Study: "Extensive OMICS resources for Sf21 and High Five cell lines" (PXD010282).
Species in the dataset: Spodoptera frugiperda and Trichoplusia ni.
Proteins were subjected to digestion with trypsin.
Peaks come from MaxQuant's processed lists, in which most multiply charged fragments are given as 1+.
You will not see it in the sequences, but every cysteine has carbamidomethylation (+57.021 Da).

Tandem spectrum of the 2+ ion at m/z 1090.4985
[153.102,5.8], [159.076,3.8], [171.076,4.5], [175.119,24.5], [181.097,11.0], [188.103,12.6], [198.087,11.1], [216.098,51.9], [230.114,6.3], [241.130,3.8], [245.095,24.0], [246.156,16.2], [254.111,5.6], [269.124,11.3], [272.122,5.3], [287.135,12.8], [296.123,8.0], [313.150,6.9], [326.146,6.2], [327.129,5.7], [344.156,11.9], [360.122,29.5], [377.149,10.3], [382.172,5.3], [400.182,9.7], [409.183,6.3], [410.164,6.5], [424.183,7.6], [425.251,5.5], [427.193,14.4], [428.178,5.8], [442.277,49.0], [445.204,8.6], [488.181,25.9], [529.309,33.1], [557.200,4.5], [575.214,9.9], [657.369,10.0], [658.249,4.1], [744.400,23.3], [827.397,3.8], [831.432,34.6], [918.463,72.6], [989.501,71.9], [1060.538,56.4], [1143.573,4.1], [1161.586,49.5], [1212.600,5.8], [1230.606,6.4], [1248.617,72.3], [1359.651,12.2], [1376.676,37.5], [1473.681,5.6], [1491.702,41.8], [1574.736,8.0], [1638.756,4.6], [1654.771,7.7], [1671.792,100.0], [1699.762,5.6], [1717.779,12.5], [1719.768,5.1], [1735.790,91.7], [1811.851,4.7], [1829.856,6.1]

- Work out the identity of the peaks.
  175.119  y(1)
246.156  y(2)
442.277  y(4)
529.309  y(5)
657.369  y(6)
744.400  y(7)
831.432  y(8)
918.463  y(9)
989.501  y(10)
1060.538  y(11)
1161.586  y(12)
1248.617  y(13)
1376.676  y(14)
1491.702  y(15)
1735.790  y(17)
216.098  b(2)
287.135  b(3)
344.156  b(4)
445.204  b(5)
425.251  y(4)-17
1143.573  y(12)-18
1230.606  y(13)-18
1359.651  y(14)-17
1473.681  y(15)-18
1574.736  y(16)-64
1671.792  y(17)-64
1717.779  y(17)-18
1829.856  y(19)-64
198.087  b(2)-18
269.124  b(3)-18
326.146  b(4)-18
327.129  b(4)-17
427.193  b(5)-18
428.178  b(5)-17
188.103  a(2)
159.076  internal GT
230.114  internal TAG
245.095  internal PM[Oxidation]
313.150  internal QSP
360.122  internal PM[Oxidation]D
400.182  internal SQSP
488.181  internal PM[Oxidation]DQ
575.214  internal PM[Oxidation]DQS

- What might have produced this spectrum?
  NTAGTPM[Oxidation]DQSTAASSSQSPVAR
Certainty: 99%

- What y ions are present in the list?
  y1, y2, y4, y5, y6, y7, y8, y9, y10, y11, y12, y13, y14, y15 and y17.

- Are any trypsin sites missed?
  None present.

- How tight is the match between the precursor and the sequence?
  Against the calculated m/z of 1090.4978, the error is +0.6 ppm.